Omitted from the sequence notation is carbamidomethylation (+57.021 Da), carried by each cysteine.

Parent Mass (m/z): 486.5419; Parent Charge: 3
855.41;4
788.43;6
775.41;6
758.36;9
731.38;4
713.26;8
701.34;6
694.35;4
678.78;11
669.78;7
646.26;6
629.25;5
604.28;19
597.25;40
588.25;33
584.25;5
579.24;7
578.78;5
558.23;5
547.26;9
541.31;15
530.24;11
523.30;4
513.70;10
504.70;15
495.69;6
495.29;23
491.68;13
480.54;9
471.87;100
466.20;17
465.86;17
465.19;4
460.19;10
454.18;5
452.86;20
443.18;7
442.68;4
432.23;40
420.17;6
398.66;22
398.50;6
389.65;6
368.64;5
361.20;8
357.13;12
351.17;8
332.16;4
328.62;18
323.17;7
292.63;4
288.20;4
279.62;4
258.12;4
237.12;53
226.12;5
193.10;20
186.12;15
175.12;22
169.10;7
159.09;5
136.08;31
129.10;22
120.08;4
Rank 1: TYGKPDGPGDAWR + a calcium ion in place of two protons (+37.947 Da) (site open)
Conf.: fairly confident
Not ruled out: -
Species: Homo sapiens | Measured neutral mass: 1456.604 Da
What each peak is:
136.08,Y immonium
159.09,W immonium
175.12,y1
186.12,internal GK
237.12,a2
258.12,internal AW
351.17,y6^2
361.20,y2
398.50,y11^3
432.23,y3
452.86,y12^3
480.54,parent-H2O^3
495.69,y9-H2O^2
504.70,y9^2
513.70,b10^2
530.24,y4-NH3
547.26,y4
588.25,y11-H2O^2
597.25,y11^2
604.28,y5
669.78,y12-H2O^2
678.78,y12^2
701.34,y6
758.36,y7

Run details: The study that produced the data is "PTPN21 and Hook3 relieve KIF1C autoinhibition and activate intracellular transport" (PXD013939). Source species: Homo sapiens. Sample conditions: material: purified recombinant KIF1C-GFP; treatment: none (KIF1C alone); salt: 500 mM NaCl. Digested with trypsin. Spectrometer: Orbitrap Fusion.